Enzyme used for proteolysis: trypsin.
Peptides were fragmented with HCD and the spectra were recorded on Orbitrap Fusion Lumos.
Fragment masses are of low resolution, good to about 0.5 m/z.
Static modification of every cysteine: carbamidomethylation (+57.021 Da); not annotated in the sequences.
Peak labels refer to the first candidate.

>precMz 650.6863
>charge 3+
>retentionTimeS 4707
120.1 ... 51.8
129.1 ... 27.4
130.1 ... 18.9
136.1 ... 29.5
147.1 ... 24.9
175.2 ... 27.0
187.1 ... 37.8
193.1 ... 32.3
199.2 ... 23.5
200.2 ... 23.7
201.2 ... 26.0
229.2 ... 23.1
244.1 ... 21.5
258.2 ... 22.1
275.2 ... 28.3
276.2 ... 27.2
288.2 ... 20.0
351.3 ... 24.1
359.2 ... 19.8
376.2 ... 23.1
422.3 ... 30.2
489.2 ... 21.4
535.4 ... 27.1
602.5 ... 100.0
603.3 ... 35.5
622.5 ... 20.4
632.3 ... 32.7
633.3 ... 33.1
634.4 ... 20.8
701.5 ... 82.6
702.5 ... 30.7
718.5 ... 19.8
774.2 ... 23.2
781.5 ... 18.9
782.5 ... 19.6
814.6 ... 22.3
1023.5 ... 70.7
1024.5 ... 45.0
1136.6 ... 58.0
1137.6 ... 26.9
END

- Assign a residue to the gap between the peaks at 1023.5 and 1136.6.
  The gap equals 113.1 and corresponds to leucine or isoleucine (L/I), which has a residue mass of 113.1.

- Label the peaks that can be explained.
  175.2 y1; 258.2 b4++; 288.2 b2; 351.3 y6++; 359.2 a3; 602.5 y5; 603.3 y5 isotope; 701.5 y6; 702.5 y6 isotope; 718.5 y12++; 781.5 b6; 782.5 y13++; 814.6 y7; 1023.5 b8; 1024.5 b8 isotope; 1136.6 b9; 1137.6 b9 isotope

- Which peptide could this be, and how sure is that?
  1. (ac)-MNVQHEIELLVGELKR: 0.99